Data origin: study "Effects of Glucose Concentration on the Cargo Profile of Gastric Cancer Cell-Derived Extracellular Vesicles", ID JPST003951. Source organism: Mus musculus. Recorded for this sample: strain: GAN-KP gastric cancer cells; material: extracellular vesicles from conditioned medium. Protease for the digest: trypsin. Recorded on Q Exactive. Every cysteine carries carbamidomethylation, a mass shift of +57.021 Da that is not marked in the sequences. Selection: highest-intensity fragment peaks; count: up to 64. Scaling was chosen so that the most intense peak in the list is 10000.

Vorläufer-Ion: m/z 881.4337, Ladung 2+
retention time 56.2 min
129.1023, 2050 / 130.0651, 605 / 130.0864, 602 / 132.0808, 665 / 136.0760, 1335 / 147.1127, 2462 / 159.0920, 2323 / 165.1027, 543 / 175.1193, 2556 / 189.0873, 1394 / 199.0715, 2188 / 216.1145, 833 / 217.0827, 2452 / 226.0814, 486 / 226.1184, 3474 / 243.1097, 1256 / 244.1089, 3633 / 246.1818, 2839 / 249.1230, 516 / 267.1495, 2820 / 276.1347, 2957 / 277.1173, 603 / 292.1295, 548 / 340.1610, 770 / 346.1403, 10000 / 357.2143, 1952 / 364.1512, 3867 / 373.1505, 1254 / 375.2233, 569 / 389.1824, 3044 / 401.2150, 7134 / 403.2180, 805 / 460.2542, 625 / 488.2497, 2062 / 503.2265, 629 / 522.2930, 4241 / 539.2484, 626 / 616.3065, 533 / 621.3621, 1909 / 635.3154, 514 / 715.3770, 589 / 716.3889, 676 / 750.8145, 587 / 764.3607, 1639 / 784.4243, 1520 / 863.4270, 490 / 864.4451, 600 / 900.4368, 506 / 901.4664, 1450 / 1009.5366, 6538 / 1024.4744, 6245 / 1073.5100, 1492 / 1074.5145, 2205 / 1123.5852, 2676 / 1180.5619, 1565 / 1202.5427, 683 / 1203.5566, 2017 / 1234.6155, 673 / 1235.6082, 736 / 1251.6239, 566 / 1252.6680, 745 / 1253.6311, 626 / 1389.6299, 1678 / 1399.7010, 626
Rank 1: DTFFQNPQYVFEVK
Reliability: 0.99
Modified residues: none; Intensity explained: 59%; Bonds covered: 10 of 13; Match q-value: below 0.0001; Organism: Mus musculus; Measured neutral mass: 1760.853 Da; Order taken from the database: D1-T2, F4-Q5, P7-Q8
Peaks accounted for:
y1	147.11
y2	246.18
y3	375.22
y4	522.29
y5	621.36
y6	784.42
y8	1009.54
y9	1123.59
b2	217.08
b3	364.15
y1-H2O	129.10
y1-NH3	130.09
y3-H2O	357.21
y10-NH3	1234.62
b2-H2O	199.07
b3-H2O	346.14
a2	189.09
int(PQ)	226.12
int(QN)	243.11
int(TF)	249.12
int(FQ)	276.13
int(FE)	277.12
int(QY)	292.13
int(QNP)	340.16
int(PQY)	389.18
int(PQYV)	488.25
int(NPQY)	503.23
int(YVFE)	539.25
int(PQYVF)	635.32
int(PQYVFE)	764.36
Y immonium	136.08
y10-NH3 M+1	1235.61